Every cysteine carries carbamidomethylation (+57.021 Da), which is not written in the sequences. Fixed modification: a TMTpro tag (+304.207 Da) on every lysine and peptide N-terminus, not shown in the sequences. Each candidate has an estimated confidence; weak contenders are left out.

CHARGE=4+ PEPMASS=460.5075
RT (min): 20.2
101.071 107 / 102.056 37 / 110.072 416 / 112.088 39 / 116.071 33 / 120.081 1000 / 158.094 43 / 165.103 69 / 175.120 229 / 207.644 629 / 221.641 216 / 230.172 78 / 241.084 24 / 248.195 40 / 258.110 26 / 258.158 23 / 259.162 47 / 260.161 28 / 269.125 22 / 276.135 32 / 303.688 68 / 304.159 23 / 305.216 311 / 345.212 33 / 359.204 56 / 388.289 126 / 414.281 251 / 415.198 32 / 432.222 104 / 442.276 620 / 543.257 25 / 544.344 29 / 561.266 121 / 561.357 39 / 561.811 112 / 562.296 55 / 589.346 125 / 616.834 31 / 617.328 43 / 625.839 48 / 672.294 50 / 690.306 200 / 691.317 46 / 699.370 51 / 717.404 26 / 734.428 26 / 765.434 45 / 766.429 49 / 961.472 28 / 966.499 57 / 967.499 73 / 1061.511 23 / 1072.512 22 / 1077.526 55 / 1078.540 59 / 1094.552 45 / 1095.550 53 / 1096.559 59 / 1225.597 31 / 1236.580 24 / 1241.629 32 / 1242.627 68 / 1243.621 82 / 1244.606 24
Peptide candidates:
1. HFQKEEQER	0.99
Mods: only the fixed ones
Molecular formula: C68[13C]14H129N19[15N]4O24
Precursor mass error: +4.2 ppm
Neutral mass: 1838.001 Da
Fragment ions:
* 175.12 = y1
* 304.16 = y2
* 432.22 = y3
* 561.27 = y4
* 690.31 = y5
* 561.81 = y6²⁺
* 625.84 = y7²⁺
* 699.37 = y8²⁺
* 442.28 = b1
* 221.64 = b1²⁺
* 589.35 = b2
* 717.40 = b3
* 359.20 = b3²⁺
* 158.09 = y1-NH3
* 415.20 = y3-NH3
* 543.26 = y4-H2O
* 672.29 = y5-H2O
* 616.83 = y7-H2O²⁺
* 617.33 = y7-NH3²⁺
* 414.28 = a1
* 258.11 = int. EQ
* 276.14 = int. FQ
* 101.07 = immonium Q
* 102.06 = immonium E
* 110.07 = immonium H
* 112.09 = immonium R-NH3
* 120.08 = immonium F
* 305.22 = whole tag

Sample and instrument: Sample source (organism): Mus musculus. Recorded for this sample: material: medial prefrontal cortex. Protein cleavage by trypsin. The instrument used was Orbitrap Fusion Lumos.